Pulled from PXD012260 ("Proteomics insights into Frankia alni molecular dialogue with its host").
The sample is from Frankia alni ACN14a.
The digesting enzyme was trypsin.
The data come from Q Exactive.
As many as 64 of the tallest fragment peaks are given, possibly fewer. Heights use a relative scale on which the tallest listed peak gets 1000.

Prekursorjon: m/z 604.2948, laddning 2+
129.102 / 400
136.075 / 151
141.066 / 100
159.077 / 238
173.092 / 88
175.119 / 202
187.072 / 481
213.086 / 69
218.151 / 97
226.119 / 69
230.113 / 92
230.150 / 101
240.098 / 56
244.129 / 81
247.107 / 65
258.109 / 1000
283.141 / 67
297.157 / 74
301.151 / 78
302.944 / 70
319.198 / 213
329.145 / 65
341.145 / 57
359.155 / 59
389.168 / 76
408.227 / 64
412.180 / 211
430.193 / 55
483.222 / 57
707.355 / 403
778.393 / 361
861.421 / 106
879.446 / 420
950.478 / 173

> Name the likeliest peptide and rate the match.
{"ADAATATGTETKA": "99%"}

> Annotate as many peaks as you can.
258.109	b3
187.072	b2
879.446	y9
707.355	y7
778.393	y8
159.077	a2
319.198	y3
412.180	b5-18
950.478	y10
230.150	int. TK
218.151	y2
230.113	a3
173.092	int. AT
244.129	int. AAT
301.151	a4
389.168	int. TGTE
226.119	int. AAT-18
329.145	b4
359.155	int. DAAT
483.222	b6-18
240.098	b3-18
430.193	b5

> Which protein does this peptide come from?
FAS1-like dehydratase domain-containing protein (FRAAL3372, Q0RKE2), residues 171 to 183.